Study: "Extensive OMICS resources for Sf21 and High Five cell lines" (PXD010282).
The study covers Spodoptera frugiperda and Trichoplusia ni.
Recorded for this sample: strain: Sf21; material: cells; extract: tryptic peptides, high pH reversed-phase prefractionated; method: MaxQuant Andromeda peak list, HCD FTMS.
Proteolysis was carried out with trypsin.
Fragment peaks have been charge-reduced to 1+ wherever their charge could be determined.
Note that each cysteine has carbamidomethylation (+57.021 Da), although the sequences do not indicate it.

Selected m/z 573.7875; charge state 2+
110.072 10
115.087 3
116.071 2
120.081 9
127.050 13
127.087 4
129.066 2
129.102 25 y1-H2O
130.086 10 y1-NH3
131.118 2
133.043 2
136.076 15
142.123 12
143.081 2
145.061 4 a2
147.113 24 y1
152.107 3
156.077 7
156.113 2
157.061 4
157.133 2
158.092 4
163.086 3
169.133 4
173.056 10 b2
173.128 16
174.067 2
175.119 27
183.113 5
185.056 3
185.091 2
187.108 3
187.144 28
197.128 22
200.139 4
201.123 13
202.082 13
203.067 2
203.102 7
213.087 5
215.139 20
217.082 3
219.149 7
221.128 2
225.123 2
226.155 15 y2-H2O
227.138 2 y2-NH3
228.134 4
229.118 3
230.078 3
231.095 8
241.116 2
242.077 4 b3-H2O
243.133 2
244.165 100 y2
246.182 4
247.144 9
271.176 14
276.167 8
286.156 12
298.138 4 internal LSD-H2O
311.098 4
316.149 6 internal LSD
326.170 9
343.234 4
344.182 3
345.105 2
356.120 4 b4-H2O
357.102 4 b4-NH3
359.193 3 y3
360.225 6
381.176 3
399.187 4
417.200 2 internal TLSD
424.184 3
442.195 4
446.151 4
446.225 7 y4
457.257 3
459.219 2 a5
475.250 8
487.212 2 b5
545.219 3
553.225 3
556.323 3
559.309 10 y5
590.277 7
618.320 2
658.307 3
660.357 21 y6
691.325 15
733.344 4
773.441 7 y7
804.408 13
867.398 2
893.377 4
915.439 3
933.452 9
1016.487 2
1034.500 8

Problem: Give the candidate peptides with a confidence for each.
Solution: GDSNLTLSDPK (99%)

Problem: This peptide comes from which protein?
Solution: SFRICE_018116 (SFRICE_018116, A0A2H1W9B4, Spodoptera frugiperda), residues 230 to 240; it is shared, with other genes numbering 1.

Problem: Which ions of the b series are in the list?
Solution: b2 and b5.

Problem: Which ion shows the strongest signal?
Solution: The signal at m/z 244.165 is annotated y2: the last 2 residues (PK), charge 1+.